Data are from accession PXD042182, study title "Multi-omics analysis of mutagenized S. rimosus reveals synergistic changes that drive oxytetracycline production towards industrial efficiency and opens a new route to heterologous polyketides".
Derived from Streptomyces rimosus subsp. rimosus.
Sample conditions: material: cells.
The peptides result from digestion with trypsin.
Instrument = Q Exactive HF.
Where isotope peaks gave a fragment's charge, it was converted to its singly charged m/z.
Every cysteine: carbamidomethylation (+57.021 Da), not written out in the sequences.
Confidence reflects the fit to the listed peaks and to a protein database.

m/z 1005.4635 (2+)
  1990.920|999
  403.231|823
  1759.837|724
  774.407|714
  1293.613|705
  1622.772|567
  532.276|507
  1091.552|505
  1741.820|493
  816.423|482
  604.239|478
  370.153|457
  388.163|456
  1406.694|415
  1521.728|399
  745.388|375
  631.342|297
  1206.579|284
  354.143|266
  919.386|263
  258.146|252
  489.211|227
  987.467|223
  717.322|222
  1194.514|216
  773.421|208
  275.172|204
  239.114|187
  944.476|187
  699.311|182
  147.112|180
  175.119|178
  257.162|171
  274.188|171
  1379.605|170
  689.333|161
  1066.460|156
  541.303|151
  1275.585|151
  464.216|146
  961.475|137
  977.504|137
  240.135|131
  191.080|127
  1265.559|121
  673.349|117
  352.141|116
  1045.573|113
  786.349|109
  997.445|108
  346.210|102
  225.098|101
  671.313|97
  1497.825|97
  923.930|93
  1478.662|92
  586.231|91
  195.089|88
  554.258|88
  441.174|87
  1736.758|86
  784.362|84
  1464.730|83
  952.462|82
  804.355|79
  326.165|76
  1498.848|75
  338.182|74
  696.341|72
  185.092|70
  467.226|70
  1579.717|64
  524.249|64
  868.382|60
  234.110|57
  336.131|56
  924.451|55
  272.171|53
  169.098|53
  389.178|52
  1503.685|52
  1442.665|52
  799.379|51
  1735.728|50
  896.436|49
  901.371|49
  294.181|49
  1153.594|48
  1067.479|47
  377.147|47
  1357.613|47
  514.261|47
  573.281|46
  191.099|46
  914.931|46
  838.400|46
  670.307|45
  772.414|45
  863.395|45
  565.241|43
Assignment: YSHTDLSDFQANVEGAQK
Estimated confidence: 99%
Other possibilities: -
PTMs: none | Calculated monoisotopic mass: 2008.9126 Da | Error: -0.1 ppm | Share of listed intensity explained: 66% | Cleavages seen: 17 of 17 | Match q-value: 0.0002 | Protein match: Efem/EfeO family lipoprotein (SRIMR7_29560, A0ABY3Z8D0) | Protein positions: 289-306 | Species: Streptomyces rimosus | Residues whose order the peaks leave open: none
Fragment assignments: y4 = 403.231 | y16 = 1759.837 | y12 = 1293.613 | y15 = 1622.772 | y5 = 532.276 | y10 = 1091.552 | y16-H2O = 1741.820 | y8 = 816.423 | b5 = 604.239 | b3-H2O = 370.153 | b3 = 388.163 | y13 = 1406.694 | y14 = 1521.728 | y7 = 745.388 | y6 = 631.342 | y11 = 1206.579 | int(HTD) = 354.143 | b8 = 919.386 | y2-NH3 = 258.146 | b4 = 489.211 | b6 = 717.322 | b10 = 1194.514 | y2 = 275.172 | int(HT) = 239.114 | y9 = 944.476 | b6-H2O = 699.311 | y1 = 147.112 | y2-H2O = 257.162 | b12 = 1379.605 | b9 = 1066.460 | y12-H2O = 1275.585 | b11 = 1265.559 | b7-H2O = 786.349 | y3 = 346.210 | int(SH) = 225.098 | y17 2+ = 923.930 | b13 = 1478.662 | b5-H2O = 586.231 | int(SHTD) = 441.174 | b7 = 804.355 | int(HTDL) = 467.226 | b16 2+ = 868.382 | int(HTD-H2O) = 336.131 | b8-H2O = 901.371 | y5-H2O = 514.261 | y17-H2O 2+ = 914.931